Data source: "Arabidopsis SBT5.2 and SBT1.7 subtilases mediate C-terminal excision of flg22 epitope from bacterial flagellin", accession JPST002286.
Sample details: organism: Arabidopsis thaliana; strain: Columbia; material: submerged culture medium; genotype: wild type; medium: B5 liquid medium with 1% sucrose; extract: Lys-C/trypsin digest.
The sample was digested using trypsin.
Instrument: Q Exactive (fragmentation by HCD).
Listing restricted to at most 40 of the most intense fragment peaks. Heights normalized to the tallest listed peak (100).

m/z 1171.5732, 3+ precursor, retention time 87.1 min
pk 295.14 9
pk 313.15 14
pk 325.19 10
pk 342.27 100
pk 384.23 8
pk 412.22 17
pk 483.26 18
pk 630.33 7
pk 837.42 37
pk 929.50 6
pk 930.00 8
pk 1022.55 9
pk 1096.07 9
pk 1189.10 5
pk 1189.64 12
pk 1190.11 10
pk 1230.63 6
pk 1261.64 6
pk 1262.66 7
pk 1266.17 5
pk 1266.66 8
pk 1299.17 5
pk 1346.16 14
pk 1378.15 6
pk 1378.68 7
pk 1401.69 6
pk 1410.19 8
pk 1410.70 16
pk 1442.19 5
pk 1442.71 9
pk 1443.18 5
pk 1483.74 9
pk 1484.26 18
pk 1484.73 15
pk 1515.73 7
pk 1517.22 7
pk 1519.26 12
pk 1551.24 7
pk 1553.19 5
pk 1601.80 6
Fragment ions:
y8 837.42
y12 1261.64
y17(2+) 929.50
y18(2+) +W 1022.55
y19(2+) +F 1096.07
y20(2+) +W 1189.10
y23(2+) +C[Carbamidomethyl]AM[Oxidation] 1378.15
y24(2+) +Q 1442.19
y25(2+) +F 1515.73
y26(2+) +A 1551.24
b3 +SPQ 313.15
b4 +V 412.22
b5 +A 483.26
b6 +F 630.33
y25-CH4SO(2+) 1483.74
y26-CH4SO(2+) 1519.26
b3-H2O 295.14
a4 384.23
internal PQV 325.19
y17(2+) isotope 930.00
Possible peptides:
1. SPQVAFQC[Carbamidomethyl]AM[Oxidation]WFWNLNVRPVLDQGFGATTR - 90%
Modified residues: carbamidomethylation on C8 and oxidation on M10
Formula: C159H234N44O43S2
Calculated monoisotopic mass: 3511.6918 Da
Matched intensity: 44%
Cleavages seen: 11 of 29
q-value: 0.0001
Protein match: Endochitinase At2g43620 (At2g43620, O22841)
Neutral mass: 3511.698 Da
Order not fixed by the main ion series: S1-Q3, C8-M10, N14-R18, P19-D22, Q23-R30